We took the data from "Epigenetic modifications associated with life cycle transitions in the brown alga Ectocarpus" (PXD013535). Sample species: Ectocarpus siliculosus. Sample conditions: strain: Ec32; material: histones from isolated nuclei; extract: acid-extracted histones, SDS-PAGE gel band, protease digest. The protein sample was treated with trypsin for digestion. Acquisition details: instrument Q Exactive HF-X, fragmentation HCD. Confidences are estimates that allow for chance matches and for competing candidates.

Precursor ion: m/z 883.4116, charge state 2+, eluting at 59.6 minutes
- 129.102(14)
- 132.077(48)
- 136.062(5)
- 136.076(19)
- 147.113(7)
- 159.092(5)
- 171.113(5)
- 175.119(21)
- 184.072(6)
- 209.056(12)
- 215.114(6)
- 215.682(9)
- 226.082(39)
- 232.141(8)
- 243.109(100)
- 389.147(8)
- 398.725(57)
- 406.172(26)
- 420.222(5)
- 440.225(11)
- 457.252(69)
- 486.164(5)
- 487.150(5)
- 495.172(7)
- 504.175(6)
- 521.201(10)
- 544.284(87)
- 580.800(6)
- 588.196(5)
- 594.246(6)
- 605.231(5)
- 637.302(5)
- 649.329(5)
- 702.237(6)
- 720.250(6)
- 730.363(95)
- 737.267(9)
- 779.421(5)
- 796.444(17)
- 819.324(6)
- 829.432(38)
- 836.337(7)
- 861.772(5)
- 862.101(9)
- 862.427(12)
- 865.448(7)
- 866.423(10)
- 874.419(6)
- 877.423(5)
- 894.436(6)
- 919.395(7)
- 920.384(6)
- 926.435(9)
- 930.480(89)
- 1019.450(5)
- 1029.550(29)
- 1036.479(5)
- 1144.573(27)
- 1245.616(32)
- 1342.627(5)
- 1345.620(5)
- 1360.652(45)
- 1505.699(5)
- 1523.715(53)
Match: NQYDTDVTVWSPQGR
How sure: high
Mods: none
Molecular formula: C76H112N22O27
Theoretical neutral mass: 1764.8067 Da
Error: +1.1 ppm
Bond coverage: 12 of 14
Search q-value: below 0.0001
Protein match: Proteasome subunit alpha type (Esi_0022_0053, D8LID9)
Residues: 4-18
Measured neutral mass: 1764.809 Da
Order taken from the database: N1-Q2, P12-Q13
Interpreted peaks:
243.109: b2
730.363: y6
930.480: y8
544.284: y5
457.252: y4
1523.715: y13
1360.652: y12
226.082: b2-17
829.432: y7
1245.616: y11
1029.550: y9
1144.573: y10
406.172: b3
175.119: y1
136.076: Y immonium
440.225: y4-17
521.201: b4
232.141: y2
389.147: b3-17
495.172: int(YDTD)
836.337: b7
504.175: b4-17
720.250: b6-17
215.114: a2
159.092: W immonium
1505.699: y13-18